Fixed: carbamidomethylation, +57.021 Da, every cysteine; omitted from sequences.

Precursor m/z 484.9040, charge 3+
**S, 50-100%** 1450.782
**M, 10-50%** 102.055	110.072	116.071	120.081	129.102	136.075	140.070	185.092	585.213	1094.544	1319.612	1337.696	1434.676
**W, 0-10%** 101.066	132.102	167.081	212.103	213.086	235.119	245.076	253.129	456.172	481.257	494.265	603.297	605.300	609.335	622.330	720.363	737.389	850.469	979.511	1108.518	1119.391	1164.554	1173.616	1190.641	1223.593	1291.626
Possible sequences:
1. QTEDELQDKIHP (confidence 0.99)
Modifications: none; Molecular formula: C61H97N17O24; Theoretical neutral mass: 1451.6892 Da; Error: +0.6 ppm; Matched intensity: 40%; Backbone bonds with an ion: 8 of 11; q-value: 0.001; Source protein: Beta-casein (CSN2, P02666); Organism: Bos taurus; Observed mass: 1451.690 Da; Order not fixed by the main ion series: Q1-T2, D8-I10
Peak annotations: y1 +P (116.071) | y2 +H (253.129) | y5 +DKI (609.335) | y6 +Q (737.389) | y7 +L (850.469) | y8 +E (979.511) | y9 +D (1094.544) | y10 +E (1223.593) | y2-H2O (235.119) | y6-NH3 (720.363) | y8-H2O²⁺ (481.257) | y10-H2O²⁺ (603.297) | b2-H2O (212.103) | b2-NH3 (213.086) | b4-H2O (456.172) | b5-H2O (585.213) | b11-H2O (1319.612) | immonium E (102.055) | immonium H (110.072)

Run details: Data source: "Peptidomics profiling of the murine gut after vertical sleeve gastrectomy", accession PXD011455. Sample organism: Mus musculus. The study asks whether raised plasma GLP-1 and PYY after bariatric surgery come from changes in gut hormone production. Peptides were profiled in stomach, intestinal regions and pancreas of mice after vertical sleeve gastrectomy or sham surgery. The sample: extract: 80% acetonitrile supernatant, HLB solid phase extraction, reduced and alkylated peptides. Proteolytic digestion was not part of the sample preparation. Spectra from Q Exactive.